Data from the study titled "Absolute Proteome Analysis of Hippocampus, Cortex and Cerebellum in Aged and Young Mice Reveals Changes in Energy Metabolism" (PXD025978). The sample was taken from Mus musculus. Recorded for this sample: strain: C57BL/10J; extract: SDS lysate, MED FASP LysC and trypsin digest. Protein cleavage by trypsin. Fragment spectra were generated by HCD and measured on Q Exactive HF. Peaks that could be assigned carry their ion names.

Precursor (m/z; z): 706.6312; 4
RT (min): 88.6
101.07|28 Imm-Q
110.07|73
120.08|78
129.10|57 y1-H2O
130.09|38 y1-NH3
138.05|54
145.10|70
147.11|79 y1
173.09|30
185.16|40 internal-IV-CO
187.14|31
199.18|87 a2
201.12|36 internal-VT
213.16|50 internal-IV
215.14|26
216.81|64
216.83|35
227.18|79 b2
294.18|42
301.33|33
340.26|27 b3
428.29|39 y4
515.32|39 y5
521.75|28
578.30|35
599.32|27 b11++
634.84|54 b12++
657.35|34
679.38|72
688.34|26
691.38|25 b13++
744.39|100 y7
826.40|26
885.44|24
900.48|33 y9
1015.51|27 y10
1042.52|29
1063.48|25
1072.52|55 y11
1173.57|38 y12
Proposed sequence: LIIVEGCQRQGAIVAVTGDGVNDSPALK
Est. probability: 0.90
PTMs: none
Precursor error: -0.1 ppm
Cleavages seen: 13 of 27
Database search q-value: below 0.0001
Precursor neutral mass: 2822.496 Da
Order not shown by the fragments: V4-G11, V14-V16, G20-V21, N22-D23, P25-L27